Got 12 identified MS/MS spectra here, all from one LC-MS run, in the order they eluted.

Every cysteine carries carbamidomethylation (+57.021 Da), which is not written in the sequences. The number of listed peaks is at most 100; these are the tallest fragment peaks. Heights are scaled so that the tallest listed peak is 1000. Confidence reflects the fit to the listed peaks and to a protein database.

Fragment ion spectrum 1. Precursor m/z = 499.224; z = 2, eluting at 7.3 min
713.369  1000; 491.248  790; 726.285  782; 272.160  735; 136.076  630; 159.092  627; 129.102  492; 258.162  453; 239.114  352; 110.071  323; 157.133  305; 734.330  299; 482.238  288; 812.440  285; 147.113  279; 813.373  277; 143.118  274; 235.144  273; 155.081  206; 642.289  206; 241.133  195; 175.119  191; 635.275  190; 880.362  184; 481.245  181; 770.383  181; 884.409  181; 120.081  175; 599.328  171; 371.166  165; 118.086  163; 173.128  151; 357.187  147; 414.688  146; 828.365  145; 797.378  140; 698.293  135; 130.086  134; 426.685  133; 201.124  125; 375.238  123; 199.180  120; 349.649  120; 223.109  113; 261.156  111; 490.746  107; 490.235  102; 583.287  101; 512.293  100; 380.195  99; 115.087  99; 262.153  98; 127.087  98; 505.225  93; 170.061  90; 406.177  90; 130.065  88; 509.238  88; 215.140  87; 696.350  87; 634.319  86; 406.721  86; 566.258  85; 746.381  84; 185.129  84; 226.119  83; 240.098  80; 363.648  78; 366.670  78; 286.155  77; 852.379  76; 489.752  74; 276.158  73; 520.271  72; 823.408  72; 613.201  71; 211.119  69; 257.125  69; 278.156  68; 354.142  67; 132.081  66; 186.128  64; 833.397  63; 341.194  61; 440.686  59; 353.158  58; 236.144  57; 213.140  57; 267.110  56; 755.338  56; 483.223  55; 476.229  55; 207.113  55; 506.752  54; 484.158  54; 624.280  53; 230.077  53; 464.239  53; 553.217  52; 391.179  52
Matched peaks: 726.285 -> b6; 272.160 -> y3; 110.071 -> H immonium; 880.362 -> b8; 118.086 -> y1; 698.293 -> a6; 380.195 -> b3; 509.238 -> b4; 215.140 -> a2; 566.258 -> b5; 363.648 -> b6²⁺; 440.686 -> b8²⁺
Likeliest peptide: IEHEGCPGV (0.95)
Calculated monoisotopic mass: 996.4335 Da
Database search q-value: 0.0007
Observed mass: 996.433 Da
Probable co-eluting peptide: WVNSHLSR (2+), giving 175.119 -> y1; 262.153 -> y2; 286.155 -> b2; 375.238 -> y3; 512.293 -> y4; 599.328 -> y5; 713.369 -> y6; 812.440 -> y7

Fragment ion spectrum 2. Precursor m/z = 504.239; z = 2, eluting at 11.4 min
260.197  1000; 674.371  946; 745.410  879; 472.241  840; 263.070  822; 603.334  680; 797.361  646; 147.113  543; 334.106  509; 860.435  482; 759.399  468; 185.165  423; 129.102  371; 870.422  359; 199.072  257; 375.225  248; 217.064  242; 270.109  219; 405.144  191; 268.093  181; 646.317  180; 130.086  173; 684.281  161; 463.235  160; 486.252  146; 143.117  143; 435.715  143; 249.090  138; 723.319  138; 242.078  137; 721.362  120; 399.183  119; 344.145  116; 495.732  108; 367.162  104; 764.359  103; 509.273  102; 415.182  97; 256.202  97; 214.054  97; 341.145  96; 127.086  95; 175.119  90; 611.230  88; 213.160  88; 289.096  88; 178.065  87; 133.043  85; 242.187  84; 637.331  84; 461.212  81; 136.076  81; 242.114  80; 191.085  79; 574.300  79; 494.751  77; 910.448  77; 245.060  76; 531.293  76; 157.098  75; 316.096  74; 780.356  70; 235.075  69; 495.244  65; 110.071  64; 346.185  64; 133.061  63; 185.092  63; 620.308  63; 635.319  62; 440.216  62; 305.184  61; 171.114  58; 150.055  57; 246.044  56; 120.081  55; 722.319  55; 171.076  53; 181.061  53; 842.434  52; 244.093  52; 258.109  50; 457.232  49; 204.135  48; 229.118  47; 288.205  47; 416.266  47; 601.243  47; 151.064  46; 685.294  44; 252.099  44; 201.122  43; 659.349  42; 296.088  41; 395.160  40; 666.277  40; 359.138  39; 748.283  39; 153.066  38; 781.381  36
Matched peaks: 260.197 -> y2; 674.371 -> y6; 745.410 -> y7; 472.241 -> parent-CH4SO²⁺; 263.070 -> b2; 603.334 -> y5; 147.113 -> y1; 334.106 -> b3; 860.435 -> y8; 129.102 -> y1-H2O; 199.072 -> b2-CH4SO; 375.225 -> y3; 270.109 -> b3-CH4SO; 405.144 -> b4; 130.086 -> y1-NH3; 684.281 -> b7-CH4SO; 486.252 -> y4-H2O; 143.117 -> int(AV-CO); 344.145 -> int(VED); 415.182 -> int(AVED); 341.145 -> b4-CH4SO; 242.187 -> y2-H2O; 245.060 -> b2-H2O; 316.096 -> b3-H2O; 235.075 -> a2; 440.216 -> b5-CH4SO; 171.114 -> int(AV); 842.434 -> y8-H2O; 258.109 -> int(DAA); 457.232 -> int(VEDL); 229.118 -> int(VE); 201.122 -> int(VE-CO); 748.283 -> b7
Likeliest peptide: M(ox)DAAVEDLK (0.99)
Calculated monoisotopic mass: 1006.4641 Da
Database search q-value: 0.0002
Observed mass: 1006.463 Da

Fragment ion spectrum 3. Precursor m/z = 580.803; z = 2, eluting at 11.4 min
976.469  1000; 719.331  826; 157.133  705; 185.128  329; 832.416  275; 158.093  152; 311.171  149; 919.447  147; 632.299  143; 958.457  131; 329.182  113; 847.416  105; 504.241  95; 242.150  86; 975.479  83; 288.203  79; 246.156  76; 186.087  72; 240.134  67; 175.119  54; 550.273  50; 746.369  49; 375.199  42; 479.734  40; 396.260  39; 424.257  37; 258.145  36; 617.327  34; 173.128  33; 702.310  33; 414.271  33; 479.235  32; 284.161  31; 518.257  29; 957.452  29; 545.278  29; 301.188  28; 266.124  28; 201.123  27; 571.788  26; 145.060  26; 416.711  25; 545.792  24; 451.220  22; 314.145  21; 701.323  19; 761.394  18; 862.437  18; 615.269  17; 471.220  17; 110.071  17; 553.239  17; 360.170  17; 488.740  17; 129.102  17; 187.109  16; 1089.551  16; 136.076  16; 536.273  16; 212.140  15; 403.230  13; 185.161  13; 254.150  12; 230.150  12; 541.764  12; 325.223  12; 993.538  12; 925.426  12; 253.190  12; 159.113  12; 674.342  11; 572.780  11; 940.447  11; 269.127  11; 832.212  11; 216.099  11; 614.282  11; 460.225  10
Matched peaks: 976.469 -> y9; 719.331 -> y6; 157.133 -> a2; 185.128 -> b2; 832.416 -> y7; 158.093 -> y1-NH3; 311.171 -> b4-H2O; 919.447 -> y8; 632.299 -> y5; 958.457 -> y9-H2O; 329.182 -> b4; 504.241 -> y4; 242.150 -> b3; 246.156 -> y2; 240.134 -> int(LGS-H2O); 175.119 -> y1; 375.199 -> y3; 479.734 -> y9-H2O²⁺; 424.257 -> b5-H2O; 258.145 -> int(LGS); 173.128 -> int(SI-CO); 702.310 -> y6-NH3; 545.278 -> y10²⁺; 301.188 -> a4; 201.123 -> int(SI); 571.788 -> parent-H2O²⁺; 145.060 -> int(GS); 416.711 -> y7²⁺; 451.220 -> y8-H2O²⁺; 701.323 -> y6-H2O; 615.269 -> y5-NH3; 360.170 -> y6²⁺; 488.740 -> y9²⁺; 1089.551 -> y10; 536.273 -> y10-H2O²⁺; 216.099 -> int(SQ); 460.225 -> y8²⁺
Likeliest peptide: ALGSISQEEAR (0.90)
Calculated monoisotopic mass: 1159.5833 Da
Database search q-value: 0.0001
Taxon: Scophthalmus maximus
Observed mass: 1159.591 Da

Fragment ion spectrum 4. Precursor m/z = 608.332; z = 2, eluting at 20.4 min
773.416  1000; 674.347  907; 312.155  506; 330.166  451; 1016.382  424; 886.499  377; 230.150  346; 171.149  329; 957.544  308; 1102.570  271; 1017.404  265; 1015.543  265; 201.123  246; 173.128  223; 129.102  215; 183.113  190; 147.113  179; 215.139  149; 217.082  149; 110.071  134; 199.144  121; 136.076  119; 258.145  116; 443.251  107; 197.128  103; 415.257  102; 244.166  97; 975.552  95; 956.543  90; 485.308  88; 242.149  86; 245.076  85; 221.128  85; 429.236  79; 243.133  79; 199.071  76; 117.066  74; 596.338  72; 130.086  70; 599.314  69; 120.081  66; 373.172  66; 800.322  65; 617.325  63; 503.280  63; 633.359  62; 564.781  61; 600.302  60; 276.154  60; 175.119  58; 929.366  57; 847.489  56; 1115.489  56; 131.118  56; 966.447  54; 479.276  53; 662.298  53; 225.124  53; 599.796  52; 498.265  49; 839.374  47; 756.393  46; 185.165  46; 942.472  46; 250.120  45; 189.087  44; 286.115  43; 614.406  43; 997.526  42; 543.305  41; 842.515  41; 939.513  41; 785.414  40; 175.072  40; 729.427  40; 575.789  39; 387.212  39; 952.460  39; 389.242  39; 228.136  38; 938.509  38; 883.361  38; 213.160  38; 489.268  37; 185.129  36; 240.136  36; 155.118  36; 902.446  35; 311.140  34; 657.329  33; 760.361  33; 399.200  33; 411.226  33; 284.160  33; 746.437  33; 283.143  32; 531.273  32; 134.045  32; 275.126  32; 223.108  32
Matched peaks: 773.416 -> y7; 674.347 -> y6; 312.155 -> b3-H2O; 330.166 -> b3; 886.499 -> y8; 1102.570 -> y10; 1015.543 -> y9; 201.123 -> b2; 173.128 -> a2; 129.102 -> y1-H2O; 183.113 -> b2-H2O; 147.113 -> y1; 215.139 -> int(EI-CO); 217.082 -> int(SE); 258.145 -> y2-H2O; 443.251 -> b4; 415.257 -> a4; 429.236 -> int(SEIV); 243.133 -> int(EI); 199.071 -> int(SE-H2O); 130.086 -> y1-NH3; 599.314 -> y5-H2O; 617.325 -> y5; 503.280 -> y4; 600.302 -> y5-NH3; 276.154 -> y2; 225.124 -> int(EI-H2O); 756.393 -> y7-NH3; 185.165 -> int(IV-CO); 189.087 -> int(SE-CO); 286.115 -> int(GNN); 997.526 -> y9-H2O; 387.212 -> y7²⁺; 389.242 -> y3; 228.136 -> int(NI); 213.160 -> int(IV); 399.200 -> int(GNNI)
Likeliest peptide: LSEIVGNNIEK (0.99)
Calculated monoisotopic mass: 1214.6507 Da
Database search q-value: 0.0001
Observed mass: 1214.649 Da
Probable co-eluting peptide: LQQTLTALNSK (2+), giving 242.149 -> b2; 633.359 -> y6; 746.437 -> y7; 847.489 -> y8; 975.552 -> y9

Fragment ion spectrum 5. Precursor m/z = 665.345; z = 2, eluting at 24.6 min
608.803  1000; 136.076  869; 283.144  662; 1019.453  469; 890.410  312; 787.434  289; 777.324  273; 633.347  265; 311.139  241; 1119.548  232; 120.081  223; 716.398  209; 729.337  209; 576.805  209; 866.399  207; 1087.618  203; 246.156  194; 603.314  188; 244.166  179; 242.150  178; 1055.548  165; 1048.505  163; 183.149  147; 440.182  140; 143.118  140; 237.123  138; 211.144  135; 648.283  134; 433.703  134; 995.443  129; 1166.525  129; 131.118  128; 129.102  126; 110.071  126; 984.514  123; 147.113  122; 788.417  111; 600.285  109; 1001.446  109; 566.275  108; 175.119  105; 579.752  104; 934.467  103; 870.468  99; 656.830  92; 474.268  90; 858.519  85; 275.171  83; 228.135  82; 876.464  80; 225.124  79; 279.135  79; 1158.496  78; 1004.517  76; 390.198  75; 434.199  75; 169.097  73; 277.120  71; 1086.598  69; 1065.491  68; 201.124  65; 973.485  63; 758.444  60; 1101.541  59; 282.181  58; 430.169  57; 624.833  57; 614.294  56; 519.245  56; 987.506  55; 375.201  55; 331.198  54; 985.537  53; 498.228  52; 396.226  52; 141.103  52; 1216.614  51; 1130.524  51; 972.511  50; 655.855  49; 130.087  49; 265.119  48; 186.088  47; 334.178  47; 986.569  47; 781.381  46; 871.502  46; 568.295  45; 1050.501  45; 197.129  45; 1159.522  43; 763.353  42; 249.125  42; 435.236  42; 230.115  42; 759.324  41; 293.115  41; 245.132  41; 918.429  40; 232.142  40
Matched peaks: 608.803 -> y11²⁺; 787.434 -> y7; 633.347 -> parent-CH4SO²⁺; 1119.548 -> y10; 716.398 -> y6; 576.805 -> y11-CH4SO²⁺; 246.156 -> y2; 603.314 -> y5; 1055.548 -> y10-CH4SO; 1048.505 -> y9; 183.149 -> a2; 211.144 -> b2; 984.514 -> y9-CH4SO; 600.285 -> y11-NH3²⁺; 175.119 -> y1; 934.467 -> y8; 870.468 -> y8-CH4SO; 656.830 -> parent-NH3²⁺; 474.268 -> y4; 1101.541 -> y10-H2O; 282.181 -> b3; 614.294 -> b6; 375.201 -> y3; 396.226 -> b4; 1216.614 -> y11
Likeliest peptide: LPANM(ox)ALEVEAR (0.99)
Calculated monoisotopic mass: 1328.6758 Da
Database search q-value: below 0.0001
Observed mass: 1328.675 Da
Probable co-eluting peptide: YFEIEEEDGAK (2+), giving 147.113 -> y1; 275.171 -> y3; 311.139 -> b2; 390.198 -> y4; 440.182 -> b3; 519.245 -> y5; 648.283 -> y6; 777.324 -> y7; 890.410 -> y8; 1019.453 -> y9; 1166.525 -> y10

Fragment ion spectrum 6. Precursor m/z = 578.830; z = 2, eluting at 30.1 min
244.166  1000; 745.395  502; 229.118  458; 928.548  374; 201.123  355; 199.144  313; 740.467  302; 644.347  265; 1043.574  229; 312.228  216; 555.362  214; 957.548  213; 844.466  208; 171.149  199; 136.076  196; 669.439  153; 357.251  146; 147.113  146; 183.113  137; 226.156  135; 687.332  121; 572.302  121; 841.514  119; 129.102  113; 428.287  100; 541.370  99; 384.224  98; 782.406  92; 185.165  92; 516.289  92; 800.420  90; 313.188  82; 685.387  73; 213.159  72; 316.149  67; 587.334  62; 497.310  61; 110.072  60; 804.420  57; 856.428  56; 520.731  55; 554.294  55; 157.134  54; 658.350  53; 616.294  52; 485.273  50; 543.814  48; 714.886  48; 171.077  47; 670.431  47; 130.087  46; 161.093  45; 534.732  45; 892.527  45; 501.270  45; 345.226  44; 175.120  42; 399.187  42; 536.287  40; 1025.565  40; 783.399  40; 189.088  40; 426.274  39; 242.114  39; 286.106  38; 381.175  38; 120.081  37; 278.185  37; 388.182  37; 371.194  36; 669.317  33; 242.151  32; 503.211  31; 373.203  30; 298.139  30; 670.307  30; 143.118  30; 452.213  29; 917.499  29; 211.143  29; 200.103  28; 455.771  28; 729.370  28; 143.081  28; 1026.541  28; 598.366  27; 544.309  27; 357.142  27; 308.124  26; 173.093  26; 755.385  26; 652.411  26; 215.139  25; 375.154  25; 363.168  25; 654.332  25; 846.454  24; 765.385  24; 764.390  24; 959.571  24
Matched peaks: 244.166 -> y2; 229.118 -> b2; 928.548 -> y9; 201.123 -> a2; 740.467 -> y7; 1043.574 -> y10; 357.251 -> y3; 147.113 -> y1; 226.156 -> y2-H2O; 841.514 -> y8; 129.102 -> y1-H2O; 428.287 -> y4; 541.370 -> y5; 384.224 -> int(AQIA); 782.406 -> b8-H2O; 800.420 -> b8; 313.188 -> int(AQI); 316.149 -> b3; 616.294 -> b6; 171.077 -> int(ST-H2O); 130.087 -> y1-NH3; 161.093 -> int(ST-CO); 399.187 -> b4-H2O; 1025.565 -> y10-H2O; 189.088 -> int(ST); 426.274 -> int(QIAI); 388.182 -> int(STAQ); 242.151 -> int(QI); 298.139 -> b3-H2O; 211.143 -> int(IP); 200.103 -> int(AQ); 455.771 -> y9-H2O²⁺; 1026.541 -> y10-NH3; 173.093 -> int(TA); 375.154 -> int(DSTA)
Likeliest peptide: LDSTAQIAIPK (0.99)
Calculated monoisotopic mass: 1155.6499 Da
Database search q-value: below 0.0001
Observed mass: 1155.645 Da
Probable co-eluting peptide: VVLVTGAGGGLGR (2+), giving 175.120 -> y1; 199.144 -> b2; 312.228 -> b3; 345.226 -> y3; 516.289 -> y6; 644.347 -> y8; 745.395 -> y9; 844.466 -> y10; 957.548 -> y11

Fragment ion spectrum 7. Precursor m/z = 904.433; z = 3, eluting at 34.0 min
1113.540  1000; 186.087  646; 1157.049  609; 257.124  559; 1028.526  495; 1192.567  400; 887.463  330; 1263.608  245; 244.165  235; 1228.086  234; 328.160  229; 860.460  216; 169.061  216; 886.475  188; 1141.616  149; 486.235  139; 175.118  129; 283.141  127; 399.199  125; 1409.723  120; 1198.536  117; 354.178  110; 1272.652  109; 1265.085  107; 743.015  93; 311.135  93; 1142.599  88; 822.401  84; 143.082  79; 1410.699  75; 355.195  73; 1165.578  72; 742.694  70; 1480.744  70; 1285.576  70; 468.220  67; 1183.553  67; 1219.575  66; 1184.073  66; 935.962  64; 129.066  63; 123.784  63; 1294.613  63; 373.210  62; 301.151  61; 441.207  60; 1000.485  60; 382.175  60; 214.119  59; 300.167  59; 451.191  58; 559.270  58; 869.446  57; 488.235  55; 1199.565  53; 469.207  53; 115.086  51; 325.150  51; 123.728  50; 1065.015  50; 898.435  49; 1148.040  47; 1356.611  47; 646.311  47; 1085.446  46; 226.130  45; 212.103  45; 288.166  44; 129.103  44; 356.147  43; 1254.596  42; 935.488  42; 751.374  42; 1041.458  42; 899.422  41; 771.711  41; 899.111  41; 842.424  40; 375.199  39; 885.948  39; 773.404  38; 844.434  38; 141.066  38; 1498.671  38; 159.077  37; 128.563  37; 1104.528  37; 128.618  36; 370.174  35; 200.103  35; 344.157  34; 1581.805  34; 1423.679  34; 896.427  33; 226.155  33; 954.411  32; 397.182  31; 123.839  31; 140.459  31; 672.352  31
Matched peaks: 1113.540 -> y21²⁺; 186.087 -> b2; 1157.049 -> y22²⁺; 257.124 -> b3; 1028.526 -> y10; 1192.567 -> y23²⁺; 1263.608 -> y25²⁺; 244.165 -> y2; 1228.086 -> y24²⁺; 328.160 -> b4; 169.061 -> b2-NH3; 1141.616 -> y11; 486.235 -> b6; 399.199 -> b5; 1409.723 -> y13; 1272.652 -> y12; 311.135 -> b4-NH3; 143.082 -> int(AA); 355.195 -> y3-H2O; 1480.744 -> y14; 468.220 -> b6-H2O; 1183.553 -> y23-H2O²⁺; 1219.575 -> y24-NH3²⁺; 935.962 -> y18²⁺; 373.210 -> y3; 301.151 -> int(AAAS); 1000.485 -> y19²⁺; 382.175 -> b5-NH3; 214.119 -> int(AAA); 300.167 -> a4; 559.270 -> y5; 488.235 -> y4; 469.207 -> b6-NH3; 115.086 -> int(AA-CO); 1065.015 -> y20²⁺; 898.435 -> parent-H2O³⁺; 1148.040 -> y22-H2O²⁺; 129.103 -> y1-H2O; 356.147 -> int(PEE); 1254.596 -> y25-H2O²⁺; 773.404 -> y7; 844.434 -> y8; 141.066 -> int(AS-H2O); 159.077 -> int(AS); 1104.528 -> y21-H2O²⁺; 200.103 -> int(QA); 1581.805 -> y15; 226.155 -> y2-H2O; 672.352 -> y6
Likeliest peptide: GQAAASPEETSTTAHMLPSATLADEPK (0.99)
Calculated monoisotopic mass: 2710.2756 Da
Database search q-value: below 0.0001
Taxon: Scophthalmus maximus
Observed mass: 2710.277 Da

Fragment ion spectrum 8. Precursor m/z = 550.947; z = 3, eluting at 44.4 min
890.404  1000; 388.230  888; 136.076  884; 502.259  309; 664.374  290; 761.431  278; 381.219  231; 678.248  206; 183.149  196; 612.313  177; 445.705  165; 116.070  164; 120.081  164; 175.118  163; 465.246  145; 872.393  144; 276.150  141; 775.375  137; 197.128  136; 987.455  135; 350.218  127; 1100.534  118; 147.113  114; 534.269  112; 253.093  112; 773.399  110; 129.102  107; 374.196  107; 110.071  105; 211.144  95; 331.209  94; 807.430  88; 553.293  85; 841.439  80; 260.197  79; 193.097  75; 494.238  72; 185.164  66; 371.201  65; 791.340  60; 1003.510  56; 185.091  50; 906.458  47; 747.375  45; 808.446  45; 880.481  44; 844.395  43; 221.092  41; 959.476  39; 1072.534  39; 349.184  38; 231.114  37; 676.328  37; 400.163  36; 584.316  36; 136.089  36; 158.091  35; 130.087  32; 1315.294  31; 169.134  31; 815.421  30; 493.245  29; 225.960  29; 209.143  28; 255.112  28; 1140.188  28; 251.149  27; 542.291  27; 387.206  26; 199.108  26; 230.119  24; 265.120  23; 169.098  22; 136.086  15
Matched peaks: 890.404 -> b7; 388.230 -> y4; 136.076 -> Y immonium; 664.374 -> y6; 761.431 -> y7; 381.219 -> y7²⁺; 183.149 -> int(PL-CO); 612.313 -> b5; 445.705 -> b7²⁺; 120.081 -> F immonium; 175.118 -> y1; 465.246 -> b4; 872.393 -> b7-H2O; 276.150 -> y5²⁺; 775.375 -> b6; 987.455 -> b8; 350.218 -> b3; 1100.534 -> b9; 534.269 -> y5-NH3; 253.093 -> int(HD); 110.071 -> H immonium; 211.144 -> int(PL); 331.209 -> y3; 193.097 -> int(YG-CO); 185.164 -> a2; 371.201 -> y4-NH3; 221.092 -> int(YG); 400.163 -> int(HDF); 584.316 -> a5; 158.091 -> y1-NH3; 251.149 -> int(IH)
Likeliest peptide: VIHDFYDPLYGGVR (0.99)
Calculated monoisotopic mass: 1649.8202 Da
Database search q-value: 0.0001
Observed mass: 1649.819 Da

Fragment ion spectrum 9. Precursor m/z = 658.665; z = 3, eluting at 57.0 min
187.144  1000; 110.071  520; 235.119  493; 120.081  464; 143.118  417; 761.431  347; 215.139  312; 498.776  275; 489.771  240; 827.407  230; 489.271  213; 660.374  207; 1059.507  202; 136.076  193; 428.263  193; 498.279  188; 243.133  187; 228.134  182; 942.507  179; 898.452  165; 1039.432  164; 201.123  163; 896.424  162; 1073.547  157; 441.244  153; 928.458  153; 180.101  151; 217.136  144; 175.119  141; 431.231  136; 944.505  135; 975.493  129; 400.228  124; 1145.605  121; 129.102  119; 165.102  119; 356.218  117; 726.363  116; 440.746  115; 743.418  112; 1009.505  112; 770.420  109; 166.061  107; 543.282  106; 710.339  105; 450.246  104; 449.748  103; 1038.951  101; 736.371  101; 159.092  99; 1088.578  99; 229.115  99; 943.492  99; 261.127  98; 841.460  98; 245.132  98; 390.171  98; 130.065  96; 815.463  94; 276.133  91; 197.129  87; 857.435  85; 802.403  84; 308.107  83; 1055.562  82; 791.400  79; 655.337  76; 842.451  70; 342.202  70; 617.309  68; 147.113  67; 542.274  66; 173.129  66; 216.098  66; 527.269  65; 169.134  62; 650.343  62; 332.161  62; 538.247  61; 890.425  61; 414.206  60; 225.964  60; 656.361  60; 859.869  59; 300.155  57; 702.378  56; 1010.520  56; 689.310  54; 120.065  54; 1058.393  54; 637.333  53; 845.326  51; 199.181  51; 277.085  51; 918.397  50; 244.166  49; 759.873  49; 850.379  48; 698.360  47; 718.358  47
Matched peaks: 110.071 -> H immonium; 827.407 -> y7; 1059.507 -> y9; 928.458 -> y8; 175.119 -> y1; 726.363 -> y6; 736.371 -> y13²⁺; 261.127 -> b2; 390.171 -> b3; 197.129 -> b2-CH4SO; 857.435 -> y15²⁺; 802.403 -> b7; 655.337 -> y5; 527.269 -> y4; 414.206 -> y7²⁺; 637.333 -> parent-CH4SO³⁺
Likeliest peptide: IM(ox)EIIDAIMTTAQSHQR (0.99)
Calculated monoisotopic mass: 1972.9710 Da
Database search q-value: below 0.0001
Observed mass: 1972.973 Da
Probable co-eluting peptide: MLEELEDIGLR (2+), giving 245.132 -> b2; 702.378 -> y6; 815.463 -> y7; 944.505 -> y8; 1073.547 -> y9

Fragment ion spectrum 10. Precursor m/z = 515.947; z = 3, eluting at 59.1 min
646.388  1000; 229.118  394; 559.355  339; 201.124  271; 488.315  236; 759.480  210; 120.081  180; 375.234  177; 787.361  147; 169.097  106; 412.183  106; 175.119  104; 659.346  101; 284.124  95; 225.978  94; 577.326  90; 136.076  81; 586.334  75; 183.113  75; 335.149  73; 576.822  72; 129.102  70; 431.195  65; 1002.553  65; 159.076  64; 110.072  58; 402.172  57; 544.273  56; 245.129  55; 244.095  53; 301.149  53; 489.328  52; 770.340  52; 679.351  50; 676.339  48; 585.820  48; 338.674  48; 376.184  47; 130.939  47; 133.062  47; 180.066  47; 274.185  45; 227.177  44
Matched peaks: 646.388 -> y6; 229.118 -> b2; 559.355 -> y5; 201.124 -> a2; 488.315 -> y4; 759.480 -> y7; 120.081 -> F immonium; 375.234 -> y3; 787.361 -> b7; 169.097 -> int(PA); 412.183 -> int(PADQ); 175.119 -> y1; 284.124 -> int(PAD); 577.326 -> y11-H2O²⁺ isotope; 576.822 -> y11-H2O²⁺; 431.195 -> int(FPAD); 1002.553 -> y9; 159.076 -> int(SA); 544.273 -> b5; 245.129 -> int(FP); 770.340 -> b7-NH3; 585.820 -> y11²⁺; 376.184 -> b3; 274.185 -> y2
Likeliest peptide: VEFPADQLSALTVR (0.99)
Calculated monoisotopic mass: 1544.8199 Da
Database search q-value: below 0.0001
Taxon: Scophthalmus maximus
Observed mass: 1544.819 Da

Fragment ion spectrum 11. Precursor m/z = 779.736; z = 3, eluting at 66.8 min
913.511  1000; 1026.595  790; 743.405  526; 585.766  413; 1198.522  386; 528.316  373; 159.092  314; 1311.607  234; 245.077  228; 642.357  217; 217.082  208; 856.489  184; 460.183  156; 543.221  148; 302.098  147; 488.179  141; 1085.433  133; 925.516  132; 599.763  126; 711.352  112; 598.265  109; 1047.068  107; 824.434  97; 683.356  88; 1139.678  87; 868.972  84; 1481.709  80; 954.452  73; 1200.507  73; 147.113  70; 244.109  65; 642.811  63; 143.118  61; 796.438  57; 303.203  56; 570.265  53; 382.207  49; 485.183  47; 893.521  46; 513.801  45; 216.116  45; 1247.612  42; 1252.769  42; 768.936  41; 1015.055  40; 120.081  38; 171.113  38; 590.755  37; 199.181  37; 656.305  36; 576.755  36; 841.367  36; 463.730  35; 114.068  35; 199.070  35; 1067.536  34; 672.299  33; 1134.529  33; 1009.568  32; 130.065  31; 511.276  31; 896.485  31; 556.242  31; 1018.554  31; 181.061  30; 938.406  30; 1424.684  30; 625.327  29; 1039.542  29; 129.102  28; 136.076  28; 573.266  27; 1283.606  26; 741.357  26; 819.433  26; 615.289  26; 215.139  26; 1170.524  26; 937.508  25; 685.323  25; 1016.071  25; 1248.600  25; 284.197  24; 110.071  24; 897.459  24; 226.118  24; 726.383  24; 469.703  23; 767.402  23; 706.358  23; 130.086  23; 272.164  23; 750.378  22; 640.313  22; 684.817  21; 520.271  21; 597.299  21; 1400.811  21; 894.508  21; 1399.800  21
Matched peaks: 913.511 -> y9; 1026.595 -> y10; 743.405 -> y7; 1198.522 -> b10; 528.316 -> y5; 159.092 -> W immonium; 1311.607 -> b11; 245.077 -> b2; 642.357 -> y6; 217.082 -> a2; 856.489 -> y8; 460.183 -> a4; 543.221 -> b9²⁺; 302.098 -> b3; 488.179 -> b4; 1085.433 -> b9; 925.516 -> y17²⁺; 599.763 -> b10²⁺; 1047.068 -> y19²⁺; 1139.678 -> y11; 868.972 -> y16²⁺; 1481.709 -> b13; 147.113 -> y1; 244.109 -> int(GW); 143.118 -> int(LG-CO); 303.203 -> y3; 382.207 -> int(PQGV); 485.183 -> int(AEHM(ox)); 893.521 -> y17-CH4SO²⁺; 513.801 -> y10²⁺; 1247.612 -> b11-CH4SO; 1252.769 -> y12; 768.936 -> y14²⁺; 171.113 -> int(LG); 590.755 -> b10-H2O²⁺; 656.305 -> b11²⁺; 672.299 -> b6; 1134.529 -> b10-CH4SO; 1009.568 -> y10-NH3; 896.485 -> y9-NH3; 1018.554 -> y18²⁺; 938.406 -> b8; 1424.684 -> b12; 625.327 -> y6-NH3; 129.102 -> y1-H2O; 1283.606 -> a11; 741.357 -> b13²⁺; 215.139 -> int(IT); 1170.524 -> a10; 284.197 -> int(ILG); 110.071 -> H immonium; 226.118 -> int(PQ); 726.383 -> y7-NH3; 469.703 -> b8²⁺; 130.086 -> y1-NH3; 1400.811 -> y13 isotope; 1399.800 -> y13
Likeliest peptide: DEGWLAEHM(ox)LILGITNPQGVK (0.99)
Calculated monoisotopic mass: 2336.1835 Da
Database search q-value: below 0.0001
Observed mass: 2336.186 Da

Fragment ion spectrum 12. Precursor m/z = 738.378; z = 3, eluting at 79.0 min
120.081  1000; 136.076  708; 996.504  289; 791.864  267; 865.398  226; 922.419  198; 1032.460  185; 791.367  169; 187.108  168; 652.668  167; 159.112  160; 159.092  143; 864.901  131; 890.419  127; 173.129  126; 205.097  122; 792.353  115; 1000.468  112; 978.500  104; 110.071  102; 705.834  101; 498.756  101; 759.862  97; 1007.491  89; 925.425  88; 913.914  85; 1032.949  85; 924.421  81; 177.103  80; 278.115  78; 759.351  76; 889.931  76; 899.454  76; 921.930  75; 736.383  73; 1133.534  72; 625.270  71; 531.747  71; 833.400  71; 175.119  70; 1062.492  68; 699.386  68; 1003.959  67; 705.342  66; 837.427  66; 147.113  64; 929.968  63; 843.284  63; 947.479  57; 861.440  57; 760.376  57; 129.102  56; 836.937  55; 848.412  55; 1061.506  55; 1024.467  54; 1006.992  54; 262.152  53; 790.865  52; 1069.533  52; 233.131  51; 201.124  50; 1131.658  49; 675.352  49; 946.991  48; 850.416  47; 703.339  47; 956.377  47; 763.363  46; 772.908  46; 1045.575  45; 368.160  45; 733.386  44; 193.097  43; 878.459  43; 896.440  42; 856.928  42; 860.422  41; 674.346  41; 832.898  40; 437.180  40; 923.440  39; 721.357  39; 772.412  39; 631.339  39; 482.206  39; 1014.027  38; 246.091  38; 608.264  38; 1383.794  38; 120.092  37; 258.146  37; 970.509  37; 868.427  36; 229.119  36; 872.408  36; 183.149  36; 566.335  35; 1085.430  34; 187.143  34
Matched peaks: 187.108 -> b2; 652.668 -> y15³⁺; 159.112 -> a2; 159.092 -> W immonium; 978.500 -> y15²⁺; 147.113 -> y1; 929.968 -> y14²⁺; 947.479 -> y7; 129.102 -> y1-H2O; 836.937 -> y13²⁺; 848.412 -> y6; 772.908 -> y12²⁺ isotope; 733.386 -> y5; 772.412 -> y12²⁺; 1014.027 -> y16²⁺; 1383.794 -> y11; 258.146 -> b3
Likeliest peptide: SVAPWECPLLLVDM(ox)WRPK (0.90)
Calculated monoisotopic mass: 2212.1173 Da
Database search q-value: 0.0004
Observed mass: 2212.112 Da

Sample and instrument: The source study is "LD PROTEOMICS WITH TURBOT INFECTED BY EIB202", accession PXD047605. The biological source of the sample is Scophthalmus maximus. Turbot were injected intraperitoneally with PBS, live Edwardsiella piscicida EIB202, or inactivated EIB202 to test how immune stimulation changes the liver lipid droplet proteome. Liver lipid droplets were isolated 48 hours after injection and analysed by label-free quantitative proteomics. Recorded for this sample: material: liver lipid droplets; time: 48 hours post-injection; treatment: PBS injection (control). Digestion enzyme: trypsin. Measured on Q Exactive HF (HCD).